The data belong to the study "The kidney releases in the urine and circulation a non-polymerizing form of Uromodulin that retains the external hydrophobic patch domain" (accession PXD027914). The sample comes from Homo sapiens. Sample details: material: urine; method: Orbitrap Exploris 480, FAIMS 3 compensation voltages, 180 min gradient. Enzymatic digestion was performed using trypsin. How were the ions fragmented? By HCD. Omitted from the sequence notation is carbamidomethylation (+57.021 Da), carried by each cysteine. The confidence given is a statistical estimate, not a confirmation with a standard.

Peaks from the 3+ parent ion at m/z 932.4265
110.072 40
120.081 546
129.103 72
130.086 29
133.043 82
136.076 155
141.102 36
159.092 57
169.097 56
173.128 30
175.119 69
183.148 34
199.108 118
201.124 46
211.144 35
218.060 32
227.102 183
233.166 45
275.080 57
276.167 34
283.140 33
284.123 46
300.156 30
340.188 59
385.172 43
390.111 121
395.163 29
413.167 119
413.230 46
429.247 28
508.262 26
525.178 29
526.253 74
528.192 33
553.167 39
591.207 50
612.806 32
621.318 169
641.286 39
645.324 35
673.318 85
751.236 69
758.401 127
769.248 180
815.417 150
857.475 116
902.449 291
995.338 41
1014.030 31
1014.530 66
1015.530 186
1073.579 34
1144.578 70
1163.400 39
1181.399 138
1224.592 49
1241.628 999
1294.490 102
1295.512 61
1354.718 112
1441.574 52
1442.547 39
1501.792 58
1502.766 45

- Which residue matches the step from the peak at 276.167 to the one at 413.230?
  It works out to 137.063, which fits histidine (H) (residue mass 137.059).

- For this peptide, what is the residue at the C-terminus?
  R, that is, arginine.

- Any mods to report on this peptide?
  Yes (deamidation on N4).

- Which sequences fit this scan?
  CGGN[+0.9840]YTDPEGELFLPELSGPFTHTR (0.99)

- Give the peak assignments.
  [(175.119, "y(1)+"), (276.167, "y(2)+"), (413.230, "y(3)+"), (758.401, "y(6)+"), (815.417, "y(7)+"), (902.449, "y(8)+"), (1015.530, "y(9)+"), (508.262, "y(9)++"), (1144.578, "y(10)+"), (1241.628, "y(11)+"), (621.318, "y(11)++"), (1354.718, "y(12)+"), (1501.792, "y(13)+"), (1014.030, "y(18)++"), (218.060, "b(2)+"), (275.080, "b(3)+"), (390.111, "b(4)+"), (553.167, "b(5)+"), (769.248, "b(7)+"), (995.338, "b(9)+"), (1181.399, "b(11)+"), (1294.490, "b(12)+"), (1441.574, "b(13)+"), (1224.592, "y(11)-NH3+"), (612.806, "y(11)-NH3++"), (751.236, "b(7)-H2O+"), (1163.400, "b(11)-H2O+"), (133.043, "a(1)+"), (525.178, "a(5)+"), (173.128, "int. LS-CO"), (183.148, "int. LP-CO"), (199.108, "int. PE-CO"), (201.124, "int. LS"), (211.144, "int. LP"), (227.102, "int. PE"), (284.123, "int. PEG"), (300.156, "int. GEL"), (340.188, "int. LPE"), (413.167, "int. PEGE"), (526.253, "int. PEGEL"), (673.318, "int. PEGELF"), (110.072, "Imm-H"), (120.081, "Imm-F"), (136.076, "Imm-Y"), (1014.530, "y(18)++ isotope")]

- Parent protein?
  Cubilin (CUBN, O60494), residues 708 to 732.